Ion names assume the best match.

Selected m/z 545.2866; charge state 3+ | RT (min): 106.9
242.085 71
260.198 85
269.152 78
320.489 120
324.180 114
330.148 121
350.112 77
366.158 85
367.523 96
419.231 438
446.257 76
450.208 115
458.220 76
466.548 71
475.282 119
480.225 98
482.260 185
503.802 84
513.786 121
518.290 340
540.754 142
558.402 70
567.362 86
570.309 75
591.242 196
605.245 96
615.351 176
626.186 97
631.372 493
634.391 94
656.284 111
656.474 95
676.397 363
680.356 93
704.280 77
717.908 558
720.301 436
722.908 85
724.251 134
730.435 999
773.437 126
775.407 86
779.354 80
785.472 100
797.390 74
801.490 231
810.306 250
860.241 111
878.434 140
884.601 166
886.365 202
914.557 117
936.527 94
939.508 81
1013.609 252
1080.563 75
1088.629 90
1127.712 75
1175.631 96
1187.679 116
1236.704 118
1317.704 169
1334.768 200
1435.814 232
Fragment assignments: 419.231 (y4); 518.290 (y5); 631.372 (y6); 730.435 (y7); 801.490 (y8); 914.557 (y9); 591.242 (b5); 720.301 (b6); 513.786 (y10-NH3^2); 656.284 (b6-CH4SO); 458.220 (SIQE internal)
Call: DM(ox)SIQELAVLVSGQK, 99%
PTMs: oxidation on M2
Chemical formula: C69H120N18O25S
Theoretical neutral mass: 1632.8393 Da
Error: -0.8 ppm
Intensity explained: 34%
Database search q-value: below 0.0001
Observed mass: 1632.838 Da
Order not shown by the fragments: D1-Q5, S12-K15

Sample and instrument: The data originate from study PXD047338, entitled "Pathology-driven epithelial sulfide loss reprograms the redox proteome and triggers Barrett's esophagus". Source organism: Homo sapiens. Sample conditions: material: esophageal biopsy. Digestion enzyme: trypsin. Mass spectrometer used: timsTOF Pro 2.